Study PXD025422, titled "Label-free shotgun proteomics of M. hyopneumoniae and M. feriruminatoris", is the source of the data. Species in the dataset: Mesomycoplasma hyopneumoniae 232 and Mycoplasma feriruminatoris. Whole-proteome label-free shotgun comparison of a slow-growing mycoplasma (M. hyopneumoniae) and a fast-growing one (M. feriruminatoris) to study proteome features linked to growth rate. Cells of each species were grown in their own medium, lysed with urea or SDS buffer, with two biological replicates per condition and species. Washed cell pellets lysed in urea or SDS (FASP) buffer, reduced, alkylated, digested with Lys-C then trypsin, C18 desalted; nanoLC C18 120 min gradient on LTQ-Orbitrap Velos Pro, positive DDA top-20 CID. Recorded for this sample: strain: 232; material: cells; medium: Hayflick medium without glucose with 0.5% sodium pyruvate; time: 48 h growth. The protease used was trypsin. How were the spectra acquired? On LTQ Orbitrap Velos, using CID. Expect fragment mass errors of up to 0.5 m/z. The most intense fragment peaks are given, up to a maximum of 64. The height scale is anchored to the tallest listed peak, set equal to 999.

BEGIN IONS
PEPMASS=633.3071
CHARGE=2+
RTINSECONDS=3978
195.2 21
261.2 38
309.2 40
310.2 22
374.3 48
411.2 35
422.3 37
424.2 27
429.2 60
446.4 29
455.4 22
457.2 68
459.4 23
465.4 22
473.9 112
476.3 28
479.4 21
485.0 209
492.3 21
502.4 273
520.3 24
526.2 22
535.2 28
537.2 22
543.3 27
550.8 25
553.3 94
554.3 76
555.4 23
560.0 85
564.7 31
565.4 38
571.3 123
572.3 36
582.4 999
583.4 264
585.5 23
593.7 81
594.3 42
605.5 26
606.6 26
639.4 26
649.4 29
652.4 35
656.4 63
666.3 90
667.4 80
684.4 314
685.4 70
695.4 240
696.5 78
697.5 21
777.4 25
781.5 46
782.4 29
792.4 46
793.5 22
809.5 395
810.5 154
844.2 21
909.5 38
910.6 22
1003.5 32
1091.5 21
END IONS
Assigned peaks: 429.2 a4; 457.2 b4; 473.9 y7(2+); 502.4 y8(2+); 543.3 a5; 553.3 b5-H2O; 560.0 y9(2+); 565.4 y4-NH3; 571.3 b5; 572.3 b5+i; 582.4 y4; 583.4 y4+i; 666.3 b6-H2O; 684.4 b6; 685.4 b6+i; 695.4 y5; 696.5 y5+i; 781.5 b7; 782.4 b7+i; 792.4 y6-NH3; 793.5 y6-NH3+i; 809.5 y6; 810.5 y6+i; 1003.5 y8; 1091.5 b9
Ranked matches:
- FDGHNIPYFR	99%
Modifications: none
Molecular formula: C60H80N16O15
Mass error: +0.6 ppm
Explained intensity: 72%
Bond coverage: 8 of 9
Precursor neutral mass: 1264.600 Da